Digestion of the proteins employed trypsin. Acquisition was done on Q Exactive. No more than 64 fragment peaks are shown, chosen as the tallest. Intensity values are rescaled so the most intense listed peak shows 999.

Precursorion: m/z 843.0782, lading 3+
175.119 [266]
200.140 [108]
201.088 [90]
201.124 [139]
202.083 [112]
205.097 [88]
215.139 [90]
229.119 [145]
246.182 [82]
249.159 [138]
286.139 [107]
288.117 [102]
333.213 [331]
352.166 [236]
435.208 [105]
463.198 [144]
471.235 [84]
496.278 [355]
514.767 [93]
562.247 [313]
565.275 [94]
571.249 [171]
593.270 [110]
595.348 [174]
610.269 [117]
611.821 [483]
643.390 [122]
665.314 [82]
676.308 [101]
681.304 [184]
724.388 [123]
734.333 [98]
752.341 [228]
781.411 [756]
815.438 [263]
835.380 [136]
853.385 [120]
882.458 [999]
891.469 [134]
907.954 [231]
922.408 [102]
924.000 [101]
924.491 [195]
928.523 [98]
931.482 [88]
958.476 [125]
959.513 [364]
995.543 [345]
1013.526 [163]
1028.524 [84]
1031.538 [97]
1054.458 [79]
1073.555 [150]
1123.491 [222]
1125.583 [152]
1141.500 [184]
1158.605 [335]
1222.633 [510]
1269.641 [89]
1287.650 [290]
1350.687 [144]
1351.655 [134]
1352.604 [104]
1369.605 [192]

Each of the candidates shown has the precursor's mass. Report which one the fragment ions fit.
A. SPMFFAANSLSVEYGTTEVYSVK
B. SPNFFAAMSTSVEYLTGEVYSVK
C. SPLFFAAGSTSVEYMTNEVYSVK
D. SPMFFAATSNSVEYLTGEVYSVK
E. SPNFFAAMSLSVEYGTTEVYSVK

Choice D (SPMFFAATSNSVEYLTGEVYSVK). How many b and y ions does each candidate match? 9 for A, 14 for B, 5 for C, 18 for D and 6 for E.

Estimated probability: 0.90
Fragment assignments:
201.124: int. VE-CO
202.083: int. SN
215.139: int. LT
229.119: int. VE
246.182: y2
286.139: int. GEV
288.117: int. TGE
333.213: y3
435.208: a4
463.198: b4
496.278: y4
595.348: y5
610.269: b5
665.314: int. PMFFAA
681.304: b6
724.388: y6
734.333: b7-H2O
752.341: b7
781.411: y7
835.380: b8-H2O
853.385: b8
882.458: y8
922.408: b9-H2O
995.543: y9
1054.458: b10
1123.491: b11-H2O
1141.500: b11
1158.605: y10
1269.641: y11-H2O
1287.650: y11
1369.605: b13